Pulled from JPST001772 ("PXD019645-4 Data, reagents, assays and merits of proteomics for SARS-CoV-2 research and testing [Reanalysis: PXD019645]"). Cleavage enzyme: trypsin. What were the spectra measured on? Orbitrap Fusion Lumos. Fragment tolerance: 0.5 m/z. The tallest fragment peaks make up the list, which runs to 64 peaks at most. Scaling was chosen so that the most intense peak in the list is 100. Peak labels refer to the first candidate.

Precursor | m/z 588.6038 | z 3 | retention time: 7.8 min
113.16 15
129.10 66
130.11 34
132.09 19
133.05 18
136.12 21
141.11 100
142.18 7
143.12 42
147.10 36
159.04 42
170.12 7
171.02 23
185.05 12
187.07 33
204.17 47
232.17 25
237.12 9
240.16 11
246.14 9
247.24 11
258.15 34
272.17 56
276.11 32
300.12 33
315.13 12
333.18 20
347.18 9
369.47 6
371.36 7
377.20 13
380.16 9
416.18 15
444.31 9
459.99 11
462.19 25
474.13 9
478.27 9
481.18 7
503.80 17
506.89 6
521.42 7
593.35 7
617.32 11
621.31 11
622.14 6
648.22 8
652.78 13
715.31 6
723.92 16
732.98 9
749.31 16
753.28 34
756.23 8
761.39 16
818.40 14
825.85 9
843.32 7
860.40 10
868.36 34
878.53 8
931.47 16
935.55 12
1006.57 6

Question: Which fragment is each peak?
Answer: y1-18 129.10; imm Y 136.12; y1 147.10; imm W 159.04; y2-18 258.15; a2 272.17; y2 276.11; b2 300.12; y6(2+) 377.20; y4 462.19; y10(2+) 617.32; y11(2+) 652.78; b6-18 715.31; y12-18(2+) 723.92; y12(2+) 732.98; y6 753.28; y13(2+) 825.85; y7 868.36

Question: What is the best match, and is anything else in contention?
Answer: LWC(cam)ATTYDYKADEK
Reliability: secure

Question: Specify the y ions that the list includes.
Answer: y1, y2, y4, y6, y7, y10, y11, y12 and y13.

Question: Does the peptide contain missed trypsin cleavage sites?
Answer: 1, namely after K10.

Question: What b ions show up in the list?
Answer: b2.